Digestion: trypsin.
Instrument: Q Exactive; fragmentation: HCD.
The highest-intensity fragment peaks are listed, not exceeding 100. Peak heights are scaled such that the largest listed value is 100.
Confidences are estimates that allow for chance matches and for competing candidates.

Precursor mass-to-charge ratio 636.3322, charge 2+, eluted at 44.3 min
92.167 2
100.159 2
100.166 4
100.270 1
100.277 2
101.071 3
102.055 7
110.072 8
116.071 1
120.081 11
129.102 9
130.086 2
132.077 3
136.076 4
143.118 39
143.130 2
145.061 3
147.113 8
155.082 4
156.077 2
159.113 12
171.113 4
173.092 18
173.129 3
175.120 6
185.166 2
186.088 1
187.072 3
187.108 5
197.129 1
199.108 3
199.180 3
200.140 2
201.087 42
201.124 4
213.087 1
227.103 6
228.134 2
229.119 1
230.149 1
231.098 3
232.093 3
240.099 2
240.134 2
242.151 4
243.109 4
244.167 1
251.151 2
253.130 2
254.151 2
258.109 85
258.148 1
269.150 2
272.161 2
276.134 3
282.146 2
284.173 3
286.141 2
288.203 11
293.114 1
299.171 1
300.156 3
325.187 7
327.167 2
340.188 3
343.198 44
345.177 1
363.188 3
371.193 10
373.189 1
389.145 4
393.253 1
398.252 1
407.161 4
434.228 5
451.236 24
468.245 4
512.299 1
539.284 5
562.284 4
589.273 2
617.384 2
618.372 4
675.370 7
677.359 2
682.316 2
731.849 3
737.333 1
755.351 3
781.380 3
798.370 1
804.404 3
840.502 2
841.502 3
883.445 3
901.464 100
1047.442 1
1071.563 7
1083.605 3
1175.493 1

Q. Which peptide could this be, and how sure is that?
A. AEGIPELQASEK
Match probability: 99%

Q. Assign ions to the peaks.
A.
901.464 y8
258.109 b3
343.198 a4
201.087 b2
143.118 internal-GI-CO
451.236 y8^2
173.092 a2
371.193 b4
129.102 y1-H2O
147.113 y1
675.370 y6
102.055 E immonium
1071.563 y10
227.103 internal-PE
434.228 y4
539.284 internal-PELQA
171.113 internal-GI
468.245 b5
242.151 internal-LQ
562.284 y5
340.188 internal-IPE
804.404 y7
101.071 Q immonium
187.072 internal-EG
199.108 internal-PE-CO
363.188 y3
300.156 internal-EGI
130.086 y1-NH3
282.146 internal-EGI-H2O
240.099 b3-H2O
345.177 y3-H2O
258.148 y2-H2O

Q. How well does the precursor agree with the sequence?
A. Calc. m/z 636.3275, error +7.3 ppm.

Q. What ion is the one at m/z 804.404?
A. Peak m/z 804.404 -> y7: the last 7 residues (ELQASEK), charge 1+.

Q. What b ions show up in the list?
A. b2, b3, b4 and b5.